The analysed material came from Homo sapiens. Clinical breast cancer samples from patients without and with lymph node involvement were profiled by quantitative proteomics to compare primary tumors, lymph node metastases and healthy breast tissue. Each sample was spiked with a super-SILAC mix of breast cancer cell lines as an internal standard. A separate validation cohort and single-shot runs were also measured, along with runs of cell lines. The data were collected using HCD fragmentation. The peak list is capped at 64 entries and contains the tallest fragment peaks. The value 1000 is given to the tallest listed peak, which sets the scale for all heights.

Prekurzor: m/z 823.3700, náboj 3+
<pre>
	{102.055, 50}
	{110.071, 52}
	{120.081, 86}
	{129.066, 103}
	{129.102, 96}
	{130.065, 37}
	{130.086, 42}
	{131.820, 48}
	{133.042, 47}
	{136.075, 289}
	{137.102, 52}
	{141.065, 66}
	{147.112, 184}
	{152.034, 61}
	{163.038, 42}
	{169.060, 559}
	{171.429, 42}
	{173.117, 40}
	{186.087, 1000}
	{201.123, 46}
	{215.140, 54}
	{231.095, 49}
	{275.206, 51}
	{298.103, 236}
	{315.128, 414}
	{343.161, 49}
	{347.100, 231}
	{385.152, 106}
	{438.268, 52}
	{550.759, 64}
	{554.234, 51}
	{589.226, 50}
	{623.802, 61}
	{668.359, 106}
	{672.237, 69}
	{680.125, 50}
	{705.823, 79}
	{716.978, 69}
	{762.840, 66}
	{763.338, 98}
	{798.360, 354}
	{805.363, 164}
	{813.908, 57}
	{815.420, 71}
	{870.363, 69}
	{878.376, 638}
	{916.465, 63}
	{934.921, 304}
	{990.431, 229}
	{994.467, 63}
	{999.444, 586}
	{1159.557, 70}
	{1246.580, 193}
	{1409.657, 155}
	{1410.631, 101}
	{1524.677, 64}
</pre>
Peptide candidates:
#1 (ac)-DKGQELC(cam)ADYSENTFTEYKK (95%)
Modified residues: acetylation on the N-terminus and carbamidomethylation on C7
Theoretical neutral mass: 2467.0849 Da
Precursor mass error: +1.3 ppm
Explained intensity: 70%
Cleavages seen: 15 of 19
Protein: Vitamin D-binding protein (GC, P02774)
Location: 401-420
Protein's organism: Homo sapiens
Neutral mass: 2467.088 Da
Fragment annotation: 186.087 = int(GQ), 878.376 = y14 2+, 999.444 = y16 2+, 315.128 = int(GQE), 798.360 = y13 2+, 934.921 = y15 2+, 136.075 = immonium Y, 347.100 = int(C(cam)AD), 990.431 = y16-H2O 2+, 1246.580 = y10, 147.112 = y1, 1409.657 = y11, 668.359 = y5, 763.338 = y12 2+ M+1, 129.102 = y1-H2O, 120.081 = immonium F, 815.420 = y6, 1159.557 = y9, 762.840 = y12 2+, 1524.677 = y12, 916.465 = y7, 623.802 = y10 2+, 438.268 = y3, 275.206 = y2, 102.055 = immonium E, 343.161 = b3, 231.095 = int(TE), 133.042 = immonium C(cam), 130.086 = y1-NH3